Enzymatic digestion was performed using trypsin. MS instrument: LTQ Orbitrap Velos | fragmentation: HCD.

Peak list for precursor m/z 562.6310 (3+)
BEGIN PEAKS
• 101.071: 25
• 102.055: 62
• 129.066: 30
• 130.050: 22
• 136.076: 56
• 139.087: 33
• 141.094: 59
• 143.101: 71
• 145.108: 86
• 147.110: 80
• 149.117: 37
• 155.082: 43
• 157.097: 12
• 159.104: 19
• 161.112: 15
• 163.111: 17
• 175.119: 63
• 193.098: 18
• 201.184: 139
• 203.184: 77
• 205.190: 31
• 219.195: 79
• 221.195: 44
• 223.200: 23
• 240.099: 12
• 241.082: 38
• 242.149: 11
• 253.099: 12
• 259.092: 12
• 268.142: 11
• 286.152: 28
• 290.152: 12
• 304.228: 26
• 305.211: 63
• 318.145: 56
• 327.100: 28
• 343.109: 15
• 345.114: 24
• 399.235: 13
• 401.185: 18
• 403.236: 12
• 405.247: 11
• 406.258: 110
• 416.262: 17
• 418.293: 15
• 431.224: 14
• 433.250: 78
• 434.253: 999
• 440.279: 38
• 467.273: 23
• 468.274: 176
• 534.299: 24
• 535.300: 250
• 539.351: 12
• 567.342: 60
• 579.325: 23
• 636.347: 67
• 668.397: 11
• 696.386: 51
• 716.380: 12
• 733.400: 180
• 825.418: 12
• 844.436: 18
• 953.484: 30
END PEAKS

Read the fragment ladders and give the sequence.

For precursor m/z 562.6310 and charge 3+: neutral mass 1684.871 Da.

We read the y series from the C-terminus, starting from water plus a proton (19.018):
y1 175.119: +156.101 = R
y3 416.262: +241.143 = a gap that may be L/I + Q (this step gives no order)
y4 579.325: +163.063 = Y
y5 636.347: +57.022 = G
y6 733.400: +97.053 = P
The gap from the last y ion to the whole peptide (MH+) is 952.48, which corresponds to a gap that this step does not resolve

b series, reading in from the N-terminus, initial value a proton (1.007):
b1 468.274: +467.267 = Y with the terminal +304.21
b2 567.342: +99.068 = V
b3 696.386: +129.044 = E
b4 825.418: +129.032 = E
b5 953.484: +128.066 = Q

Reading, N- to C-terminus: [iTRAQ8plex]-YVEEQPGY[241.143 Da]R (unresolved stretches are given as masses).

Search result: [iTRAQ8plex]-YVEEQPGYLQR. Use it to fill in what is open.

241.143 = LQ (calculated 241.143)
Total: 1684.873 Da calculated, 1684.871 Da from the precursor.

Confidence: secure, 99%
Interpreted peaks: y6 (733.40), b1 (468.27), y5 (636.35), y1 (175.12), intact tag (305.21), imm E (102.06), b2 (567.34), int. PGY (318.15), imm Y (136.08), b3 (696.39), a1 (440.28), b5 (953.48), y2-NH3 (286.15), imm Q (101.07), y4 (579.33), y7-NH3 (844.44), y3 (416.26), y7(2+) (431.22), y3-NH3 (399.24), y6-NH3 (716.38), a2 (539.35), b4 (825.42), a3 (668.40)